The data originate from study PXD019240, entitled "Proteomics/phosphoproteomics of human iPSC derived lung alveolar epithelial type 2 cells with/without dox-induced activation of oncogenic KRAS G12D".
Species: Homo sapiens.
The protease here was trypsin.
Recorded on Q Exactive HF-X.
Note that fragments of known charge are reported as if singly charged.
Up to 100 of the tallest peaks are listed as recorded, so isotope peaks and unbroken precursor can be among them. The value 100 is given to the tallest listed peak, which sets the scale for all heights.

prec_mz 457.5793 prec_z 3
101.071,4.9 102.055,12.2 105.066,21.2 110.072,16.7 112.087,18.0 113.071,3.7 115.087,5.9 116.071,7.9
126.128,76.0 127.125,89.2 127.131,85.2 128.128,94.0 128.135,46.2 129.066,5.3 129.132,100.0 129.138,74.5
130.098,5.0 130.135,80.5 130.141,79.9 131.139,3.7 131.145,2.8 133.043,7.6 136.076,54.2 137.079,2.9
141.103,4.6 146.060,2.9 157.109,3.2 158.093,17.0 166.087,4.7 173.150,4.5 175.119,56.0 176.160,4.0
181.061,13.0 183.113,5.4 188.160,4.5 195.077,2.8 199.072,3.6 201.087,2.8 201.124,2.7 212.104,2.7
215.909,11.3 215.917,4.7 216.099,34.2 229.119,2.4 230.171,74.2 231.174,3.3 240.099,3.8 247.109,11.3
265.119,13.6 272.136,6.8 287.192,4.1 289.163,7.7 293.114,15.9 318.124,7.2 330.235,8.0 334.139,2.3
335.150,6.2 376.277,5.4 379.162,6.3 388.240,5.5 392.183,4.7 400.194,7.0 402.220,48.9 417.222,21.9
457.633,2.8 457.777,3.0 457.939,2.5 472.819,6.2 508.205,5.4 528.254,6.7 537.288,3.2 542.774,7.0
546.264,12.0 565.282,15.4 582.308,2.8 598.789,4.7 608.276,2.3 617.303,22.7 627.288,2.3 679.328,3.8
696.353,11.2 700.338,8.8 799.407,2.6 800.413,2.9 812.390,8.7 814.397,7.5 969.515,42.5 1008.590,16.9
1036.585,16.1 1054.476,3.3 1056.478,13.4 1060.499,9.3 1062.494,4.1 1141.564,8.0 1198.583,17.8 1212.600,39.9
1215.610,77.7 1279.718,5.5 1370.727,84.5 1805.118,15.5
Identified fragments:
175.119: y1 +R
335.150: y2 +C[Carbamidomethyl]
969.515: y5 +YNK[TMT6plex]
542.774: y6^2+ +D
287.192: b1 +[TMT6plex]-G
402.220: b2 +D
565.282: b3 +Y
679.328: b4 +N
1036.585: b5 +K[TMT6plex]
157.109: y1-H2O
158.093: y1-NH3
318.124: y2-NH3
537.288: a3
1008.590: a5
1370.727: prec
112.087: immonium R-NH3
133.043: immonium C(cam)
136.076: immonium Y
230.171: cleaved tag
126.128: reporter
127.125: reporter
127.131: reporter
128.128: reporter
128.135: reporter
129.132: reporter
129.138: reporter
130.135: reporter
130.141: reporter
131.139: reporter
131.145: reporter
137.079: immonium Y isotope
231.174: cleaved tag isotope
Peptide matches:
#1 [TMT6plex]-GDYNK[TMT6plex]C[Carbamidomethyl]R - 0.99
Formula: C52[13C]8H97N15[15N]2O17S
Theoretical neutral mass: 1369.7178 Da
Explained intensity: 66%
Cleavages seen: 6 of 6
Source protein: Stress-induced-phosphoprotein 1 (STIP1, P31948)
Protein positions: 273-279
Stretches of unproven order: none